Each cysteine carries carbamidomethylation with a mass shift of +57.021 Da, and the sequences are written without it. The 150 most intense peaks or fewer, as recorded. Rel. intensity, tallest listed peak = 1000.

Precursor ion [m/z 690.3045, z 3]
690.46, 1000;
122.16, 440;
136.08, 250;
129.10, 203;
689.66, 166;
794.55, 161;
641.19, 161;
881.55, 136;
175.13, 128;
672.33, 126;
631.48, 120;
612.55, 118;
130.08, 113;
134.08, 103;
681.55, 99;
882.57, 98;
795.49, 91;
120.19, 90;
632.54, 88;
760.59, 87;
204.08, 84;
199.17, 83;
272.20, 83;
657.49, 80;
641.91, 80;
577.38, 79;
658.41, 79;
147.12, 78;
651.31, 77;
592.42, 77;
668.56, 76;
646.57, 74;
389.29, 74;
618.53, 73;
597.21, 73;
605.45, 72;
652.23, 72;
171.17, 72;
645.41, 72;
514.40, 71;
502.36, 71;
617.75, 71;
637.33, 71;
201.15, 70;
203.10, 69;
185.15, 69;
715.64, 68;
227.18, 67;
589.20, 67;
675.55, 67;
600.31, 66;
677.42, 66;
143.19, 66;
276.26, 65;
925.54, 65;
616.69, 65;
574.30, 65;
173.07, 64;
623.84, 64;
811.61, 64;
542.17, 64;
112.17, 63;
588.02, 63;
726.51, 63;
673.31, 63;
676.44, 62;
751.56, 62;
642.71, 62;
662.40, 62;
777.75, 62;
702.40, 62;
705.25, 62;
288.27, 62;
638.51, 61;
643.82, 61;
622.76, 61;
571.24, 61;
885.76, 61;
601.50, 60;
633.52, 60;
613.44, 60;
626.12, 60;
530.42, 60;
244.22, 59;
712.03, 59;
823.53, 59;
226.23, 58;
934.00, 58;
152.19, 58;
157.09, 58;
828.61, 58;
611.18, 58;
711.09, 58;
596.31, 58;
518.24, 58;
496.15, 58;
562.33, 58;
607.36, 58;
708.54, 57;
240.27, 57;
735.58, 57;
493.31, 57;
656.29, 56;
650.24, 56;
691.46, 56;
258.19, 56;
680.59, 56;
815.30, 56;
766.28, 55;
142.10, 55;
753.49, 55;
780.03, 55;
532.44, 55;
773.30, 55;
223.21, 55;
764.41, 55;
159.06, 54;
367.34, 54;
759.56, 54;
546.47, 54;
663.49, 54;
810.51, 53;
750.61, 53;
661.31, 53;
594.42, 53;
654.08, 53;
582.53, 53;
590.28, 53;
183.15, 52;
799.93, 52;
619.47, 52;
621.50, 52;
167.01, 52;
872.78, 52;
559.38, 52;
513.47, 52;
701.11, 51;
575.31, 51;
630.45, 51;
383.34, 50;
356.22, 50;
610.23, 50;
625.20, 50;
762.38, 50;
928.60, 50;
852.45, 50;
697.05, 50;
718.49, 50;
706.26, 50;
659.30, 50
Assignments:
mz,ion
147.12,y_1 +K
276.26,y_2 +E
389.29,y_3 +I
502.36,y_4 +I
631.48,y_5 +E
794.55,y_6 +Y
881.55,y_7 +S
203.10,b_2 +TT
513.47,b_9 2+
129.10,y_1-H2O
136.08,immonium Y
795.49,y_6 13C
882.57,y_7 13C
Putative peptide: TTKT[Phospho]PEDGDYSYEIIEK
ID confidence: 75%
Next best: T[Phospho]TKTPEDGDYSYEIIEK - 5%; TTKTPEDGDY[Phospho]SYEIIEK - 5%; TTKTPEDGDYS[Phospho]YEIIEK - 5%
Observed mass: 2067.892 Da

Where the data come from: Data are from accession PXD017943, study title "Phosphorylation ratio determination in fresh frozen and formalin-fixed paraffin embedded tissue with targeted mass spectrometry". Origin (species): Homo sapiens. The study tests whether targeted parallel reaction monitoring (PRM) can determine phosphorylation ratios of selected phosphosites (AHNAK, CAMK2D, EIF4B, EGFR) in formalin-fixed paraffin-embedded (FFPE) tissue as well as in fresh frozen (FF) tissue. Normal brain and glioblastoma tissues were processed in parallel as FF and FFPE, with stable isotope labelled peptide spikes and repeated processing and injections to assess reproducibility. MS/MS acquired on Orbitrap Fusion Lumos. Fragment masses are of low resolution, good to about 0.5 m/z.